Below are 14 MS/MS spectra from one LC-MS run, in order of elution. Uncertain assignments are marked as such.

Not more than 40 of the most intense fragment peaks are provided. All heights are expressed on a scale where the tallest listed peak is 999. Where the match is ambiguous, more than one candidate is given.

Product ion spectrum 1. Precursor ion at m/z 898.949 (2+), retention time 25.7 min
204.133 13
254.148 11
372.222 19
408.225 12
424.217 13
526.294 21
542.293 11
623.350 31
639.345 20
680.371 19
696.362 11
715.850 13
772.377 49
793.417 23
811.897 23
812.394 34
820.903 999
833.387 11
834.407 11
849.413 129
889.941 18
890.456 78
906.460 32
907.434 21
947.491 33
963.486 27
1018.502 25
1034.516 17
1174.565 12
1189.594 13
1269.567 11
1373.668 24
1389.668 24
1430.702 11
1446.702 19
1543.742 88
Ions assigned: 204.13 y2 +GK; 372.22 y4 +PA; 526.29 y6 +PG; 623.35 y7 +P; 680.37 y8 +G; 793.42 y9 +P(ox); 947.49 y11 +GP; 1189.59 y14 +GNA; 1373.67 y16 +PS; 1430.70 y17 +G; 715.85 y17++; 1543.74 y18 +P(ox); 772.38 y18++; 820.90 y19++ +P; 849.41 y20++ +G; 254.15 b3 +VGP; 424.22 b5 +P(ox)G; 907.43 b11; 811.90 y19-H2O++; 812.39 y19-NH3++; 833.39 b10-NH3; 889.94 parent-H2O++
Match: VGPP(ox)GPSGNAGPP(ox)GPPGPAGK
Estimated confidence: 40%
Other candidates: VGPP(ox)GPSGNAGPPGPP(ox)GPAGK - 30%

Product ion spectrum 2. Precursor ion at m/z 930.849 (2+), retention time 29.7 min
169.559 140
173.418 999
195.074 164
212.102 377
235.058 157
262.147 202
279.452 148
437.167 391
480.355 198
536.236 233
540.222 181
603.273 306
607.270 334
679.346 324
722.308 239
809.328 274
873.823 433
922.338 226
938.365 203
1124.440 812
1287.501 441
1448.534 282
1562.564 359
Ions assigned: 437.17 y3 +C(cm)EK; 536.24 y4 +V; 607.27 y5 +A; 722.31 y6 +N(deam); 809.33 y7 +S; 938.37 y8 +E; 1124.44 y10 +GE; 1287.50 y11 +Y; 1448.53 y12 +C(cm); 1562.56 y13 +N; 873.82 y15++ +PS; 212.10 b2 +NP; 195.07 b2-NH3; 922.34 parent-NH3++
Match: NPSNC(cm)YGEESN(deam)AVC(cm)EK
Estimated confidence: 98%
Residues the ladder does not order: G7-E8, C14-K16

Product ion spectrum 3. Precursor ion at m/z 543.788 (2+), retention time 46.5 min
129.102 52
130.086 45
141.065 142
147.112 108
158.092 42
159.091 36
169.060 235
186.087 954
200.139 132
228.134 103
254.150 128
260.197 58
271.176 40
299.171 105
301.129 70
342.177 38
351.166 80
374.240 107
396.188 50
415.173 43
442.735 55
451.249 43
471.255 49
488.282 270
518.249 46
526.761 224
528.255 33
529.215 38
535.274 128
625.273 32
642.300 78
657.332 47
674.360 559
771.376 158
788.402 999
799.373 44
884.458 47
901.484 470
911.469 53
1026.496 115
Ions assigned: 147.11 y1 +K; 260.20 y2 +L; 374.24 y3 +N; 488.28 y4 +N; 674.36 y5 +W; 788.40 y6 +N; 901.48 y7 +I; 451.25 y7++; 186.09 b2 +AN; 299.17 b3 +I; 129.10 y1-H2O; 130.09 y1-NH3; 471.26 y4-NH3; 657.33 y5-NH3; 771.38 y6-NH3; 884.46 y7-NH3; 442.74 y7-NH3++; 169.06 b2-NH3; 396.19 b4-NH3; 158.09 a2; 271.18 a3; 535.27 parent-NH3++; 200.14 NI-CO internal; 228.13 NI internal; 301.13 NW internal; 342.18 NIN internal; 415.17 NWN internal; 528.26 NINW internal; 529.22 NWNN internal; 159.09 imm. W
Match: ANINWNNLK
Estimated confidence: 99%
Residues the ladder does not order: A1-N2

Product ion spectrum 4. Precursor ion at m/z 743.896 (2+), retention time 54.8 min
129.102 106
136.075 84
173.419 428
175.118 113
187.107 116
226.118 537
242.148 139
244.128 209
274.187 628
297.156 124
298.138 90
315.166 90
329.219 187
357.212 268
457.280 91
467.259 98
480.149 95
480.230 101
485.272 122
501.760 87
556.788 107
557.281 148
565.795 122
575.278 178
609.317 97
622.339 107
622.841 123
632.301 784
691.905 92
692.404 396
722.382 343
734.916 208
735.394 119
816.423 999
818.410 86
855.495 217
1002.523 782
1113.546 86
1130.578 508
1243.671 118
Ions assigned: 175.12 y1 +R; 274.19 y2 +V; 575.28 y5 +GED; 632.30 y6 +G; 816.42 y8 +AL; 1002.52 y9 +K(cm); 501.76 y9++; 1130.58 y10 +Q; 565.80 y10++; 1243.67 y11 +I; 622.34 y11++; 244.13 b3 +GSV; 357.21 b4 +I; 485.27 b5 +Q; 855.50 b8 +K(cm)AL; 1113.55 y10-NH3; 556.79 y10-H2O++; 557.28 y10-NH3++; 226.12 b3-H2O; 467.26 b5-H2O; 329.22 a4; 457.28 a5; 735.39 parent-NH3++; 187.11 SV internal; 242.15 IQ internal; 315.17 QK(cm) internal; 622.84 y11++ isotope
Match: GSVIQK(cm)ALGGEDVR
Estimated confidence: 75%

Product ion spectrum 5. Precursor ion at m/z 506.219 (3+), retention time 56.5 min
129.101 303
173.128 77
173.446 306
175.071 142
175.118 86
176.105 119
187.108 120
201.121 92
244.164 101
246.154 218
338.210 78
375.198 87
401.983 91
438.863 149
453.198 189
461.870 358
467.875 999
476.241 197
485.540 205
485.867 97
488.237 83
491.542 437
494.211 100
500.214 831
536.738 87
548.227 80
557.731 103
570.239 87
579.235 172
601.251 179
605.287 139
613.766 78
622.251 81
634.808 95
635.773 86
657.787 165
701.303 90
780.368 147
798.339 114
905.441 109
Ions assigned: 175.12 y1 +R; 246.15 y2 +A; 375.20 y3 +E; 476.24 y4 +T; 605.29 y5 +E; 601.25 y10++; 657.79 y11++ +L; 438.86 y11+++; 701.30 y12++ +S; 467.88 y12+++; 175.07 a2; 500.21 parent-H2O+++
Match: DSLENTLTETEAR with a calcium ion in place of two protons (+37.947 Da); the site is not settled
Estimated confidence: 90%

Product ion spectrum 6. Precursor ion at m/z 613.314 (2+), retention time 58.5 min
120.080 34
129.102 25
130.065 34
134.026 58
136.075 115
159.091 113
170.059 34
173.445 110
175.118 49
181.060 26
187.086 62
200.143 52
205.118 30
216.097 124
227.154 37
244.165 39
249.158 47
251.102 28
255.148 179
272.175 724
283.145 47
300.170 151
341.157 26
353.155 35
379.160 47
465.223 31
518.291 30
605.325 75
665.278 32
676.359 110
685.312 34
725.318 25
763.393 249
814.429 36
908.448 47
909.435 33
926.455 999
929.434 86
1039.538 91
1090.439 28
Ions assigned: 175.12 y1 +R; 518.29 y4 +TLE; 605.33 y5 +S; 676.36 y6 +A; 763.39 y7 +S; 926.46 y8 +Y; 1039.54 y9 +I; 300.17 b2 +WI; 908.45 y8-H2O; 909.44 y8-NH3; 272.18 a2; 251.10 YS internal; 136.08 imm. Y; 159.09 imm. W
Match: WIYSASTLER
Estimated confidence: 99%
Residues the ladder does not order: T7-E9

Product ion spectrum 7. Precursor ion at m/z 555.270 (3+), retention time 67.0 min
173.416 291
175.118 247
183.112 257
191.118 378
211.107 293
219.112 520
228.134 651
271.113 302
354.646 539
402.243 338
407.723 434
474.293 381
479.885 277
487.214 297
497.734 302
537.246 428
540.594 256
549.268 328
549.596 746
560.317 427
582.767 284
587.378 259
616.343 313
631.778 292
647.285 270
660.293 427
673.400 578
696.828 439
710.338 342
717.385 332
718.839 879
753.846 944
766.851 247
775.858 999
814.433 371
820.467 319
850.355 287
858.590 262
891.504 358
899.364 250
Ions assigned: 175.12 y1 +R; 402.24 y3 +LN; 616.34 y5 +VD; 717.39 y6 +T; 814.43 y7 +P; 407.72 y7++; 718.84 y13++; 775.86 y14++ +N; 228.13 b2 +LN; 850.36 b8; 660.29 y12-H2O++; 710.34 y13-NH3++; 766.85 y14-H2O++; 211.11 b2-NH3; 549.27 parent-H2O+++; 549.60 parent-NH3+++
Match: LNVEVDAAPTVDLNR and a calcium ion in place of two protons (+37.947 Da), position not fixed by the fragments
Estimated confidence: 90%

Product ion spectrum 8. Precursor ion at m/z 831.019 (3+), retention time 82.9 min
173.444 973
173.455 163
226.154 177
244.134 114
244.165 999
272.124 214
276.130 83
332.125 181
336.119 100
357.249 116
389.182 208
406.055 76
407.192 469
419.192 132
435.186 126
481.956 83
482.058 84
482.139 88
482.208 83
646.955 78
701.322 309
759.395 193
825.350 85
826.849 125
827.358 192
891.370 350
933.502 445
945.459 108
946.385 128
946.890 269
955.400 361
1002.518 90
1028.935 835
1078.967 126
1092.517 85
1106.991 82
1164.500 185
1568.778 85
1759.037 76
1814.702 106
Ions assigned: 244.17 y2 +PK; 357.25 y3 +L; 1002.52 y9; 826.85 y14++; 891.37 y15++ +E; 955.40 y16++ +Q; 1028.94 y17++ +F; 1164.50 y20++ +N(deam)GV; 336.12 b3 +YN(deam)G; 435.19 b4 +V; 226.15 y2-H2O; 946.89 y16-NH3++; 407.19 a4; 825.35 parent-NH3+++; 272.12 N(deam)GV internal; 419.19 N(deam)GVF internal
Match: YN(deam)GVFQEC(cm)C(cm)QAEDKGAC(cm)LLPK
Estimated confidence: 98%
Residues the ladder does not order: N2-G3, C8-E12, D13-L18, P20-K21

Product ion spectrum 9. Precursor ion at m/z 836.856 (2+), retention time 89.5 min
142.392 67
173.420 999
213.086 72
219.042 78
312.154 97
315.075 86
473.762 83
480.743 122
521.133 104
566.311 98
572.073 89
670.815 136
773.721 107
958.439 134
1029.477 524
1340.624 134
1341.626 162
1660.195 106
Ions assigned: 566.31 y4; 958.44 y7 +NYN(deam); 1029.48 y8 +A; 1340.62 y11 +PDV; 670.82 y11++; 219.04 b2 +C(cm)G; 315.08 b3-H2O; 312.15 PDV internal; 1341.63 y11 isotope
Match: C(cm)GNPDVANYN(deam)FFPR
Estimated confidence: 65%
Other candidates: C(cm)GNPDVAN(deam)YNFFPR - 25%

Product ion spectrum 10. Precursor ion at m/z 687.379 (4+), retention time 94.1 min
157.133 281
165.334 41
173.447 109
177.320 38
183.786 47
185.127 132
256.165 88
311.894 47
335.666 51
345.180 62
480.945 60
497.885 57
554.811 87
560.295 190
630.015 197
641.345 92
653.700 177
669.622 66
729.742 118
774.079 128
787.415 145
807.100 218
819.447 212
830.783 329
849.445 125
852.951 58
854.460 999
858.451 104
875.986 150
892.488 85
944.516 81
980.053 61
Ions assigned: 560.30 y5; 787.42 y7 +VQ; 858.45 y8 +A; 554.81 y10++ +LH; 774.08 y20+++; 807.10 y21+++ +V; 830.78 y22+++ +A; 854.46 y23+++ +A; 185.13 b2 +AL; 256.17 b3 +A; 819.45 b15++; 875.99 b16++ +L; 944.52 b17++ +H; 630.02 b17+++; 980.05 b18++ +A; 653.70 b18+++; 157.13 a2
Match: ALAAVLEELRQTRADLHAVQGWAAR picked at isotope +1
Estimated confidence: 90%
Residues the ladder does not order: A1-L2, L6-D15, V19-Q20, G21-R25

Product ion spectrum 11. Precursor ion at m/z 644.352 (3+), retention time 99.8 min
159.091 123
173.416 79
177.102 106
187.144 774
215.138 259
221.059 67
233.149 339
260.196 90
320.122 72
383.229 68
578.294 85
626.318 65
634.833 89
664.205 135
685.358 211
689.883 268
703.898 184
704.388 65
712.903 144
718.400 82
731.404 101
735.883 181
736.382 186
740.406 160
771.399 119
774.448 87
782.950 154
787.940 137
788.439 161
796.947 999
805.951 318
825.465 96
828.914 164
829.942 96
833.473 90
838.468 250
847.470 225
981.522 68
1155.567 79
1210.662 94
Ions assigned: 829.94 y15++; 215.14 b2 +TI; 634.83 b12++; 626.32 b12-NH3++; 787.94 b16-H2O++; 187.14 a2; 788.44 b16-H2O++ isotope
Match: TIGAKQFRGPDPGVPAYR picked at isotope +1
Estimated confidence: 35%

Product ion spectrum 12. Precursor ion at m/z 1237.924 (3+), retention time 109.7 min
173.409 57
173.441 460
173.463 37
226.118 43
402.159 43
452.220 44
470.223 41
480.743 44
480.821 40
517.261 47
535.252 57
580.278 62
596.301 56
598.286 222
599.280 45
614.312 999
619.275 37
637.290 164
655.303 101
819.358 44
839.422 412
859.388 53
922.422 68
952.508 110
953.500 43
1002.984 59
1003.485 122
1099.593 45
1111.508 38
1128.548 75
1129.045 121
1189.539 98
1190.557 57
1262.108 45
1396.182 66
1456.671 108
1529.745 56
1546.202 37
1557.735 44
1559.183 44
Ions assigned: 517.26 y4; 614.31 y5 +P; 839.42 y7 +PQ; 952.51 y8 +L; 1002.98 y18++; 1128.55 y21++ +PPG; 1262.11 y24++ +P(ox)PG; 1557.74 y31++; 402.16 b5; 598.29 b7 +PV; 655.30 b8 +G; 922.42 b11 +PP(ox)G; 1189.54 b14 +P(ox)PG; 1456.67 b17 +P(ox)PG; 596.30 y5-H2O; 580.28 b7-H2O; 637.29 b8-H2O; 226.12 PQ internal; 535.25 PP(ox)GP(ox)PG internal; 1003.49 y18++ isotope; 1129.05 y21++ isotope
Match: TGDAGPVGPP(ox)GP(ox)PGP(ox)PGPPGPPSAGFDFSFLPQPP(ox)QEK
Estimated confidence: 10%
Other candidates: TGDAGPVGP(ox)PGPP(ox)GP(ox)PGPPGPPSAGFDFSFLPQPP(ox)QEK - 10%; TGDAGPVGP(ox)PGP(ox)PGPP(ox)GPPGPPSAGFDFSFLPQPP(ox)QEK - 10%

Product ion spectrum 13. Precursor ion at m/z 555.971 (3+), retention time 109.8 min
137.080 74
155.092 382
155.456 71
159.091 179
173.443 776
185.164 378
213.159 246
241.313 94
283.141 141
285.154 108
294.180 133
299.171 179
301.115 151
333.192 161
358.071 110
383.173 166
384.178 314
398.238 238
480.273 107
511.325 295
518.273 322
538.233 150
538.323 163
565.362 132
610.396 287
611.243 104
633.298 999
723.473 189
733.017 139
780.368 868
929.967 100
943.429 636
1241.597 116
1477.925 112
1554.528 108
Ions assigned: 333.19 y2 +WK; 518.27 y4 +GQ; 633.30 y5 +N(deam); 780.37 y6 +F; 943.43 y7 +Y; 1241.60 y10 +NAL; 213.16 b2 +LV; 610.40 b6; 723.47 b7 +L; 185.16 a2; 285.15 VNA internal; 299.17 NAL internal; 301.12 N(deam)GQ internal; 398.24 LVNA internal; 159.09 imm. W
Match: LVLVNALYFN(deam)GQWK
Estimated confidence: 99%
Residues the ladder does not order: L1-V2, L3-V4, N5-A6, G11-Q12, W13-K14

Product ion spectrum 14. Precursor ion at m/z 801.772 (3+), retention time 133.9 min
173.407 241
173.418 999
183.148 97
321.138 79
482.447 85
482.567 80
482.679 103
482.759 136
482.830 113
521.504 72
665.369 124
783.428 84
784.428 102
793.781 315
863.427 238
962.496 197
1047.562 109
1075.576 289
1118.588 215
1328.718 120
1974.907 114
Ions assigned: 1047.56 y9; 1118.59 y10 +A; 1328.72 y12 +PL; 863.43 b8; 962.50 b9 +V; 1075.58 b10 +L
Match: VPTAHLEDVLPLAEDITTILS(fo)K
Estimated confidence: 15%
Other candidates: VPTAHLEDVLPLAEDIT(fo)TILSK - 10%; VPTAHLEDVLPLAEDITT(fo)ILSK - 10%

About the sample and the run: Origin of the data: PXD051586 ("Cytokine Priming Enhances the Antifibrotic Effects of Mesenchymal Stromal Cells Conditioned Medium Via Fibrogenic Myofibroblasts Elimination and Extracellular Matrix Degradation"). Species: Homo sapiens. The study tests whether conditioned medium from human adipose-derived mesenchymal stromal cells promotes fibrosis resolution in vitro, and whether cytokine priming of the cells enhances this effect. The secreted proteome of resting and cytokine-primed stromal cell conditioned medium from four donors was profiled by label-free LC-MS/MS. Protein digestion was performed with trypsin. Instrument for these spectra: Orbitrap Fusion.